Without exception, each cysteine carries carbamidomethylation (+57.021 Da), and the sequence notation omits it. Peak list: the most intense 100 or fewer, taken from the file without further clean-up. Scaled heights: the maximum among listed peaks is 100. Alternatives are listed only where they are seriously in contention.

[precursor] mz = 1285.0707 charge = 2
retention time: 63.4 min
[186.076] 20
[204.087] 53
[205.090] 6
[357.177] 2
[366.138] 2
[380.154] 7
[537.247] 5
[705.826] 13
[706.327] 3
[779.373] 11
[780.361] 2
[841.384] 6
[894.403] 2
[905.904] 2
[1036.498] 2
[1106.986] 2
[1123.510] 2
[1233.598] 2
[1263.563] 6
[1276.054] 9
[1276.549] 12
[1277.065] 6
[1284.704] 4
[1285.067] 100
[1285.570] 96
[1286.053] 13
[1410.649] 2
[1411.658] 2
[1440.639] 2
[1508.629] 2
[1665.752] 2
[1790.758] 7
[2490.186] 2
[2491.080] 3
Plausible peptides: {"INELCEEGVDCSIRDLETTCR": "90%"}
Chemical formula: C101H169N31O41S3 | Error: +0.5 ppm | Bond coverage: 7 of 20 | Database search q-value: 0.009 | Species: Dreissena polymorpha | Residues whose order the peaks leave open: I1-E3, L4-E6, G8-D10, C11-R14, L16-E17, T18-R21
Fragment matches: 1285.067: parent++, 1285.570: parent++ iso1, 705.826: y11++, 1276.549: parent-H2O++ iso1, 779.373: y6+, 1276.054: parent-H2O++, 1790.758: b15+, 841.384: y14++, 537.247: y4+, 706.327: y11++ iso1, 1410.649: y11+, 905.904: y15++, 357.177: b3+, 894.403: y7+, 1106.986: y18++, 1411.658: y11+ iso1, 1233.598: y10-NH3+

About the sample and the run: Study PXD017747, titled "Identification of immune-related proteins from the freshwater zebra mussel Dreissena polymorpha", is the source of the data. Sample: Dreissena polymorpha. The protein sample was treated with trypsin for digestion. MS/MS acquired on Q Exactive HF.